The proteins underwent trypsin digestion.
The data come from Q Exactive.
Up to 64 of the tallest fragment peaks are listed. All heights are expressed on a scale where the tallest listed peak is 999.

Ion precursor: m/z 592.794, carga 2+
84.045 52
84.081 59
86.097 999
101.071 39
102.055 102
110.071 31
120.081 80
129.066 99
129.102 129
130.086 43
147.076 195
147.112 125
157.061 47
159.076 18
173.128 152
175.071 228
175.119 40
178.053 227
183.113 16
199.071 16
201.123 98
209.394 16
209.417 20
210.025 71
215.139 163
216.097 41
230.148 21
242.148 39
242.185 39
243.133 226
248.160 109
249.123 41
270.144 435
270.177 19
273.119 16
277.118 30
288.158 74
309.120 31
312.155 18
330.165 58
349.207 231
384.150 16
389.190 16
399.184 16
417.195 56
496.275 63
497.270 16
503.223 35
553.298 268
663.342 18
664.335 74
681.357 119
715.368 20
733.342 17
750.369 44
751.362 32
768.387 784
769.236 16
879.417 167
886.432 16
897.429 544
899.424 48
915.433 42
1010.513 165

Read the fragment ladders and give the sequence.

For the precursor at m/z 592.794 in charge state 2+, the neutral mass is 1183.573 Da.

Beginning at water plus a proton (19.018), read the y ions from the C-terminus:
y1 147.112: +128.094 = K
y2 248.160: +101.048 = T
y3 349.207: +101.047 = T
y4 496.275: +147.068 = F
y5 553.298: +57.023 = G
y6 681.357: +128.059 = Q
y7 768.387: +87.030 = S
y8 897.429: +129.042 = E
y9 1010.513: +113.084 = L/I
Last y ion to whole peptide (MH+): 174.07 = possibly S + S

b series, N-terminal residue first, counted from a proton (1.007):
b2 175.071: +174.064 = possibly S + S
b3 288.158: +113.087 = L/I
b4 417.195: +129.037 = E

Together the steps give {174.064}LESQGFTTK, with each open stretch written as its mass. I and L are not distinguished.

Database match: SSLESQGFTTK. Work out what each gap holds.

174.064 = SS (calculated 174.064)
The whole peptide comes to 1183.572 Da, against 1183.573 measured.

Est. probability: 99%
Assigned peaks: 147.112 y1 | 248.160 y2 | 349.207 y3 | 496.275 y4 | 553.298 y5 | 681.357 y6 | 768.387 y7 | 897.429 y8 | 1010.513 y9 | 175.071 b2 | 288.158 b3 | 417.195 b4 | 129.102 y1-H2O | 130.086 y1-NH3 | 230.148 y2-H2O | 663.342 y6-H2O | 664.335 y6-NH3 | 750.369 y7-H2O | 751.362 y7-NH3 | 879.417 y8-H2O | 157.061 b2-H2O | 270.144 b3-H2O | 399.184 b4-H2O | 147.076 a2 | 173.128 internal-SL-CO | 183.113 internal-SL-H2O | 201.123 internal-SL | 215.139 internal-LE-CO | 216.097 internal-SQ | 243.133 internal-LE | 249.123 internal-FT | 273.119 internal-SQG | 312.155 internal-SLE-H2O | 330.165 internal-SLE | 84.045 immonium E-H2O | 84.081 immonium K-NH3 | 86.097 immonium L/I | 101.071 immonium Q | 102.055 immonium E | 120.081 immonium F